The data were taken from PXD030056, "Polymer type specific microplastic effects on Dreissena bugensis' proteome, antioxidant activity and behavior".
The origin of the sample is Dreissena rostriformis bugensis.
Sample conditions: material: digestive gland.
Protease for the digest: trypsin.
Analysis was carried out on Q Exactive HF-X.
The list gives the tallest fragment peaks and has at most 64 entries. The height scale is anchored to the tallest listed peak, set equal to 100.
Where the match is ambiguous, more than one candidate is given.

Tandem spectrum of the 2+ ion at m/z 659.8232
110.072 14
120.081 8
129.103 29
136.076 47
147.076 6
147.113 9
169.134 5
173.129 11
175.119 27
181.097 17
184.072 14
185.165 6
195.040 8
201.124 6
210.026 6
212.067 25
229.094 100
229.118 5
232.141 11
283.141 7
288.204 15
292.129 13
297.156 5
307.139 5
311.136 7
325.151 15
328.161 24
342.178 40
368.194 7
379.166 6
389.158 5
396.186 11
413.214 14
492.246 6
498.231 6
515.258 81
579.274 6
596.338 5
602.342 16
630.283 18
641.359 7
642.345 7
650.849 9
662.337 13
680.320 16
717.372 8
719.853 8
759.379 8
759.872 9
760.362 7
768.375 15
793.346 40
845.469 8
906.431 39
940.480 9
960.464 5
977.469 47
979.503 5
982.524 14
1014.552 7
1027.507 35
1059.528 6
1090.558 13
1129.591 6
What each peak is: imm(Y) 136.08; y(1)+ 175.12; b(2)-NH3+ 212.07; b(2)+ 229.09; y(2)+ 232.14; b(3)-NH3+ 325.15; b(3)+ 342.18; b(4)-NH3+ 396.19; b(4)+ 413.21; y(5)-NH3+ 498.23; y(5)+ 515.26; y(6)+ 630.28; y(7)+ 793.35; y(8)+ 906.43; y(9)+ 977.47; y(10)+ 1090.56
Best match: NNLALYDGPEGR (secure)
Formula: C56H87N17O20
Precursor mass error: +0.4 ppm
Bonds covered: 8 of 11
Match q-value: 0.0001
Protein match: Electron transfer flavoprotein-ubiquinone oxidoreductase (DPMN_116365, A0A9D4KPP5)
Position in protein: 437-448
Order not shown by the fragments: G8-E10